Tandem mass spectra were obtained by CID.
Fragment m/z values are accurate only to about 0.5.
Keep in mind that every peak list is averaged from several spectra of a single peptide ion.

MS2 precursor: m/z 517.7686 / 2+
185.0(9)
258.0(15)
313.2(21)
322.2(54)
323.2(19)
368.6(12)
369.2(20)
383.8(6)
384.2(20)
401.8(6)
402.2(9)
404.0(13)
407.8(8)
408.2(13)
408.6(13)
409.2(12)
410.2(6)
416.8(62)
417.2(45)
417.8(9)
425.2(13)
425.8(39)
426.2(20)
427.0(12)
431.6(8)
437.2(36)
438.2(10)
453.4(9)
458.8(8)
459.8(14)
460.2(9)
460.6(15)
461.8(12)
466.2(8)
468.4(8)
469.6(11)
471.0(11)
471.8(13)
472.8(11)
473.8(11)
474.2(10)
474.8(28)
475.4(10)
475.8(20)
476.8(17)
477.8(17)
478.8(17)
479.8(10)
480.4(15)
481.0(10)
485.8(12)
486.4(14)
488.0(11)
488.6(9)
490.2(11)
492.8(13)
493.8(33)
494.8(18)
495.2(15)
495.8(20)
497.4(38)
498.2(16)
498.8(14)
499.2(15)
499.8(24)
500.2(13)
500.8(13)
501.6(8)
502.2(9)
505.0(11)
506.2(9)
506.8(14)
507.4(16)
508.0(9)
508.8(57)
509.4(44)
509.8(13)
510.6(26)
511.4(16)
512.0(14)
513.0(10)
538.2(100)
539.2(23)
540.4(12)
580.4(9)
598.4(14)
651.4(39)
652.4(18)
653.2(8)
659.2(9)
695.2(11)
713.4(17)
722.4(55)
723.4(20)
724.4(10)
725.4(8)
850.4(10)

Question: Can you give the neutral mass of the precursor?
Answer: M = (m/z − 1.00728) × 2 = 1033.523 Da.

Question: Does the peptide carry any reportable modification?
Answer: Yes, specifically oxidation on M8.

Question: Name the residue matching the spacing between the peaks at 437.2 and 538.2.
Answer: Measured gap 101.0 versus residue mass 101.0: a match to threonine (T).

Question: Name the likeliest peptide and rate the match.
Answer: {"LAQALTDM(ox)R": "99%"}

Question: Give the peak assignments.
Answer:
b3 313.2
y2 322.2
b4 384.2
y7++ 425.8
y3 437.2
y3 13C 438.2
b5 497.4
b5 13C 498.2
precursor-H2O++ 508.8
y4 538.2
y4 13C 539.2
b6-H2O 580.4
b6 598.4
y5 651.4
y5 13C 652.4
b7 713.4
y6 722.4
y6 13C 723.4
y7 850.4